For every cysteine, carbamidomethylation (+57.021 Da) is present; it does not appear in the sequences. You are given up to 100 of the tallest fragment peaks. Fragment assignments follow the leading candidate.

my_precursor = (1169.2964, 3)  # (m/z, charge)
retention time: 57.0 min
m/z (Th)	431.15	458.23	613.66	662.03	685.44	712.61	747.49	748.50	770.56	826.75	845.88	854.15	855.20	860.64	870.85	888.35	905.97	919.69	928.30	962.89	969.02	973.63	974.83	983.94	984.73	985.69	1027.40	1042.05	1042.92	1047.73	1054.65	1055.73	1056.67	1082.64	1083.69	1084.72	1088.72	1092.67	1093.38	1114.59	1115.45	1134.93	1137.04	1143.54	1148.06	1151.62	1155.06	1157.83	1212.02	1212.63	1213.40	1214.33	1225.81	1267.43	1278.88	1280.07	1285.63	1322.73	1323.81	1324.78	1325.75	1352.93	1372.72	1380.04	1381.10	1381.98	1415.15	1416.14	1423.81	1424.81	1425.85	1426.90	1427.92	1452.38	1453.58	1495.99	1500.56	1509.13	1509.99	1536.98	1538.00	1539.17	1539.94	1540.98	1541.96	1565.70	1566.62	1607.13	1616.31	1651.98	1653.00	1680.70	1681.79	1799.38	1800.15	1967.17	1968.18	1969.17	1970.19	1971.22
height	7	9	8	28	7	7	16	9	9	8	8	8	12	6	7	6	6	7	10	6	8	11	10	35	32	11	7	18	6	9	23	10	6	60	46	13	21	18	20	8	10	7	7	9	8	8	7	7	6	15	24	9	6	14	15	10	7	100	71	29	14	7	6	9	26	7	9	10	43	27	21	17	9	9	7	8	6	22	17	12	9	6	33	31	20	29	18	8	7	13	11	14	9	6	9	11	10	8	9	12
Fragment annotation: y11++ = 613.66, y12++ = 662.03, b7 = 685.44, y13++ = 712.61, y7 = 747.49, y7 isotope = 748.50, y15++ = 826.75, y8 = 860.64, b18++ = 928.30, y9 = 973.63, y18++ = 983.94, b20++ = 1042.05, a11 = 1054.65, b11 = 1082.64, b11 isotope = 1083.69, y10 = 1088.72, b21++ = 1092.67, y20++ = 1114.59, a12 = 1151.62, y22++ = 1212.63, y11 = 1225.81, b24++ = 1267.43, b13 = 1278.88, b13 isotope = 1280.07, y12 = 1322.73, y13 = 1423.81, y13 isotope = 1424.81, b28++ = 1452.38, b29++ = 1509.13, y14 = 1536.98, y14 isotope = 1538.00, b15 = 1539.94, b15 isotope = 1540.98, b30++ = 1565.70, b31-H2O++ = 1607.13, y15 = 1651.98, y15 isotope = 1653.00, b32++ = 1680.70, y18 = 1967.17, y18 isotope = 1968.18
Top candidate: ISGVRTAPSNVPVFNPAFDITPHDLISGIITEK [high, 99%]
Elemental formula: C159H253N41O48; Calculated monoisotopic mass: 3504.8617 Da; Error: +1.6 ppm; Bond coverage: 17 of 32; Source protein: Methylthioribose-1-phosphate isomerase (mtnA, O31662); Location: 300-332; Taxon: Bacillus subtilis; Measured neutral mass: 3504.867 Da; Cleavage: one end was not made by the enzyme; Residues whose order the peaks leave open: I1-A7, P8-V11, P12-V13, F14-N15, P16-F18, S27-G28, T31-E32

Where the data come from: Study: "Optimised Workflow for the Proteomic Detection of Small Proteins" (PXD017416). Sample from Bacillus subtilis subsp. subtilis str. 168. Proteins were digested with trypsin. Ions fragmented via CID. Expect fragment mass errors of up to 0.5 m/z.